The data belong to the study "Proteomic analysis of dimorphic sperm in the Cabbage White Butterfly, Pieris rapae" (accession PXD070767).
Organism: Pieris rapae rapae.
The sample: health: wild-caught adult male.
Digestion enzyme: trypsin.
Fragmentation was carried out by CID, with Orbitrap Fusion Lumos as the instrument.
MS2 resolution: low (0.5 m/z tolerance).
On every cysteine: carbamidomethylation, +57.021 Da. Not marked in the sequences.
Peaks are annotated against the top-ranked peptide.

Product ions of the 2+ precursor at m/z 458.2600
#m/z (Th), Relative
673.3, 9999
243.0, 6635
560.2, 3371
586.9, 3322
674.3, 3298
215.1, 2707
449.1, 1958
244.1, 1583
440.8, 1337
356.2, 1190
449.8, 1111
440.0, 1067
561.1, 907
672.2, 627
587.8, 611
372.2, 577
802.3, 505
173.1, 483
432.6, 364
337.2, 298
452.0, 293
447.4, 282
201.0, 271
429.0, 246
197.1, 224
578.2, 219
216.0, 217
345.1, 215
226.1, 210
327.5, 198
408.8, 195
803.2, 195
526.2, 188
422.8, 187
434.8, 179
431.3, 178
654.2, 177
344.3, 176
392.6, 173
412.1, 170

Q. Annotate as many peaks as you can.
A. 244.1 y_2, 372.2 y_4, 560.2 y_6, 673.3 y_7, 337.2 y_7^2, 802.3 y_8, 243.0 b_2, 356.2 b_3, 672.2 b_7, 226.1 y_2-H2O, 526.2 b_5-H2O, 654.2 b_7-H2O, 215.1 a_2, 449.1 precursor-H2O^2, 561.1 y_6+i, 674.3 y_7+i, 803.2 y_8+i

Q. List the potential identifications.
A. LEITSGAPK
Reliability: very high, 99%

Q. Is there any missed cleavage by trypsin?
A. It has none.

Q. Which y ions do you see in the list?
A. y2, y4, y6, y7 and y8.

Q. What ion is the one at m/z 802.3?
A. The ion y_8 accounts for m/z 802.3: the last 8 residues (EITSGAPK), charge 1+.

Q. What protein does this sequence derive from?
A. Dihydrolipoyllysine-residue succinyltransferase component of 2-oxoglutarate dehydrogenase complex, mitochondrial (PIBRA_LOCUS10720, A0A9P0TW41, Pieris brassicae), residues 134 to 142; number of other genes with the same peptide: 1.